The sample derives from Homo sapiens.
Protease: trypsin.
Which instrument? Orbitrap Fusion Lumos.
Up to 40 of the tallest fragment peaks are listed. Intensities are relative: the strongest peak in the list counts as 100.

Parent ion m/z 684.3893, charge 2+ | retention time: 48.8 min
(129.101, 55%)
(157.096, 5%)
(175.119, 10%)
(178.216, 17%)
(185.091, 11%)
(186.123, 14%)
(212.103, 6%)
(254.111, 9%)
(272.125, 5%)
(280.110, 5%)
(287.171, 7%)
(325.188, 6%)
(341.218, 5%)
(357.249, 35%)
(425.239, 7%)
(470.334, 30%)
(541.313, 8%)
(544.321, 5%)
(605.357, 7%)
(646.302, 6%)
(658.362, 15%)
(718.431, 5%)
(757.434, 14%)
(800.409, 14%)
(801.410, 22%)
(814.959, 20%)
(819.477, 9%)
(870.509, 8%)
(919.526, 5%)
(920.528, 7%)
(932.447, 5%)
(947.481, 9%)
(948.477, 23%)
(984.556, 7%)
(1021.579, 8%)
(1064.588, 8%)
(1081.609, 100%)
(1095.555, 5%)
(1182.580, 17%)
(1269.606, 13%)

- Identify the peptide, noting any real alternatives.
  {"TGKPNLVNGLQAR": "99%"}

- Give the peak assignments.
  y1 = 175.119, b3 = 287.171, internal-PNL = 325.188, y10++ = 541.313, y5 = 544.321, y11++ = 605.357, y6 = 658.362, y7 = 757.434, y8 = 870.509, y9 = 984.556, y10-NH3 = 1064.588, y10 = 1081.609

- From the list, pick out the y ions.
  y1, y5, y6, y7, y8, y9, y10 and y11.

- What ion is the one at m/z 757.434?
  Assignment for m/z 757.434: y7, i.e. the last 7 residues (VNGLQAR), charge 1+.

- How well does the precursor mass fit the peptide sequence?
  By calculation the m/z is 684.3913, which means an error of -3.0 ppm.